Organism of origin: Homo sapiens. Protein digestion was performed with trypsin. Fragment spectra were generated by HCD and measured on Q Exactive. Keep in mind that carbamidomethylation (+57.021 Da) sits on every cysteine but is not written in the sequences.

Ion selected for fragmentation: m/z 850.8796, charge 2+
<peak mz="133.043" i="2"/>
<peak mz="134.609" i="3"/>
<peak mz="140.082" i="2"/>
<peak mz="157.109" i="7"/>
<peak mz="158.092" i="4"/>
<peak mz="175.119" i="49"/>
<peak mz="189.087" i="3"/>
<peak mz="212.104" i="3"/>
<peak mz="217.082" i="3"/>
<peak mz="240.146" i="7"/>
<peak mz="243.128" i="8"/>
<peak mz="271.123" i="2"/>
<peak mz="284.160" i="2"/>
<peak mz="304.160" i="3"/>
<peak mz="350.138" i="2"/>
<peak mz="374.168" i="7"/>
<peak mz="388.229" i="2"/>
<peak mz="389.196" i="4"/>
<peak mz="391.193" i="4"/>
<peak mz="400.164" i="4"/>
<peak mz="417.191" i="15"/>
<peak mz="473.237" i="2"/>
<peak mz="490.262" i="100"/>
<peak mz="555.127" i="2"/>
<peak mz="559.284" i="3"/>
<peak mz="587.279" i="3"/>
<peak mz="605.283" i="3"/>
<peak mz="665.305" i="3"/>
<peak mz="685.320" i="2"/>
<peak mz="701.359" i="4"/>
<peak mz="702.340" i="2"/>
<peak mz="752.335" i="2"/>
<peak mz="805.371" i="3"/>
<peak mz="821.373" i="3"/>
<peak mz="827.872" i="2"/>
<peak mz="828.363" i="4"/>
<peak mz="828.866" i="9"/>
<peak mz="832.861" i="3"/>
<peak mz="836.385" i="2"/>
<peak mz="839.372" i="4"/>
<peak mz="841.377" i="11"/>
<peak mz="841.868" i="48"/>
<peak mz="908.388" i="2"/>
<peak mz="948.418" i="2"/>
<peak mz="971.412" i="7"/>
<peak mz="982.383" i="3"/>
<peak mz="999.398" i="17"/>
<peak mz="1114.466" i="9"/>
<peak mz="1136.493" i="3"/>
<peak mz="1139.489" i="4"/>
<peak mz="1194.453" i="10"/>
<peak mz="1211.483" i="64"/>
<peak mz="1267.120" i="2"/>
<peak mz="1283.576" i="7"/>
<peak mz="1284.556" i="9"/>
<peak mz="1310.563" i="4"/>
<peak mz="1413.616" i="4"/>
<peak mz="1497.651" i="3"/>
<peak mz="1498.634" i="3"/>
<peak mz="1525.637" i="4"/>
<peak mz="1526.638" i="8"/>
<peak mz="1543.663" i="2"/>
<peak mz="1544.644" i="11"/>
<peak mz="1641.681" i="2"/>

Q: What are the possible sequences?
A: {"RMEFTSSCPN[+0.9840]VSER": "confident"}

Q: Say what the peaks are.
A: 133.04: imm(C(cam)), 157.11: y1-H2O, 158.09: y1-NH3, 175.12: y1, 189.09: TS internal, 217.08: SE internal, 271.12: b2-NH3, 304.16: y2, 374.17: y3-NH3, 389.20: a3, 391.19: y3, 400.16: b3-NH3, 417.19: b3, 473.24: y4-NH3, 490.26: y4, 587.28: y5-H2O, 605.28: y5, 665.31: b5, 685.32: y6-NH3, 702.34: y6, 752.34: b6, 821.37: b7-H2O, 839.37: b7, 841.87: parent-H2O²⁺, 971.41: a8, 982.38: b8-NH3, 999.40: b8, 1194.45: b10-NH3, 1211.48: b10, 1284.56: y11, 1310.56: b11, 1413.62: y12, 1498.63: a13, 1526.64: b13, 1544.64: y13

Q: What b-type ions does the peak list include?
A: b3, b5, b6, b7, b8, b10, b11 and b13.

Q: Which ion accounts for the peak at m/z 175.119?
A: At m/z 175.119 the ion is y1, which denotes the last residue (R), charge 1+.

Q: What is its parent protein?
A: Beta-crystallin A3 (CRYBA1, P05813), residues 45 to 58.

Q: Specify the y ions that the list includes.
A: y1, y2, y3, y4, y5, y6, y11, y12 and y13.